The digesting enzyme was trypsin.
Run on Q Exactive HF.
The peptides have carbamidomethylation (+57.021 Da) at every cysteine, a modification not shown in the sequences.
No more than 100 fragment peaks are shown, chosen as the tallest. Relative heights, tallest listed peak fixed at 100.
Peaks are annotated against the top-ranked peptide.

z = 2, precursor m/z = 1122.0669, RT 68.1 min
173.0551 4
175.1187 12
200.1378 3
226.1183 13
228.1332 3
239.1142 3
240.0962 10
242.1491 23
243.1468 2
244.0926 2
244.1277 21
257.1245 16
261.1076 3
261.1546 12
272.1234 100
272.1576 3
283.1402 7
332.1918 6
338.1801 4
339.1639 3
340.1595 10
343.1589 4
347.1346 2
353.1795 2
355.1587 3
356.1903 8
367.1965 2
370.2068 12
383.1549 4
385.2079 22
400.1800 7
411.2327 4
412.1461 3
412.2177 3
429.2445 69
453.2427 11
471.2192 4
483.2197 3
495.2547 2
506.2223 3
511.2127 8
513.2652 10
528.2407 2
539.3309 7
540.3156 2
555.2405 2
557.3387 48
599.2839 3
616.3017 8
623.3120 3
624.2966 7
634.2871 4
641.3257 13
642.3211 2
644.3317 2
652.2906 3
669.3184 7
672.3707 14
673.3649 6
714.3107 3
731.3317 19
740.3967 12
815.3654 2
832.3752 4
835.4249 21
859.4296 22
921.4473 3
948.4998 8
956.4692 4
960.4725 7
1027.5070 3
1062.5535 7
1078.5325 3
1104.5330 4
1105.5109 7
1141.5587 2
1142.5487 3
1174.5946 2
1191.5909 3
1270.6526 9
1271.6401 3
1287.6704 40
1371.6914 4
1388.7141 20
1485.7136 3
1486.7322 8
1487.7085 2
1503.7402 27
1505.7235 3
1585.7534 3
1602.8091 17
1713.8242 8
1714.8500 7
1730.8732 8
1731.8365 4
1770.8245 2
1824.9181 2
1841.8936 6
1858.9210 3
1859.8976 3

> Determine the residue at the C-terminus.
K (lysine).

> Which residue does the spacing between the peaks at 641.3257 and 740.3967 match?
The step is 99.0710; valine (V) has residue mass 99.0684 and matches it.

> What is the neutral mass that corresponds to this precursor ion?
2242.119 Da, i.e. (m/z − 1.00728) × 2.

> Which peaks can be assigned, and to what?
261.15 → y2 +NK
332.19 → y3 +A
429.24 → y4 +P
557.34 → y5 +K
672.37 → y6 +D
835.42 → y7 +Y
1062.55 → y9 +NL
1287.67 → y11 +PQ
644.33 → y11++
1388.71 → y12 +T
1503.74 → y13 +D
1602.81 → y14 +V
1730.87 → y15 +Q
1858.92 → y16 +Q
173.06 → b2 +DG
272.12 → b3 +V
385.21 → b4 +I
513.27 → b5 +Q
641.33 → b6 +Q
740.40 → b7 +V
956.47 → b9 +DT
243.15 → y2-H2O
411.23 → y4-H2O
412.22 → y4-NH3
540.32 → y5-NH3
1270.65 → y11-NH3
1371.69 → y12-NH3
1485.71 → y13-H2O
1713.82 → y15-NH3
1841.89 → y16-NH3
921.45 → y16-NH3++
367.20 → b4-H2O
495.25 → b5-H2O
623.31 → b6-H2O
624.30 → b6-NH3
244.13 → a3
200.14 → int(QV-CO)
226.12 → int(PQ)
228.13 → int(QV)
242.15 → int(IQ)
257.12 → int(QQ)
283.14 → int(PAN)
340.16 → int(PQN)
343.16 → int(QVD)
356.19 → int(QQV)
370.21 → int(IQQ)
453.24 → int(PQNL)
471.22 → int(QQVD)
506.22 → int(NLYD)
731.33 → int(PQNLYD)

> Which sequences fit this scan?
DGVIQQVDTPQNLYDKPANK (0.99)

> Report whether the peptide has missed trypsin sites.
It has none.

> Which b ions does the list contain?
b2, b3, b4, b5, b6, b7 and b9.

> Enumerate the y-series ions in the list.
y2, y3, y4, y5, y6, y7, y9, y11, y12, y13, y14, y15 and y16.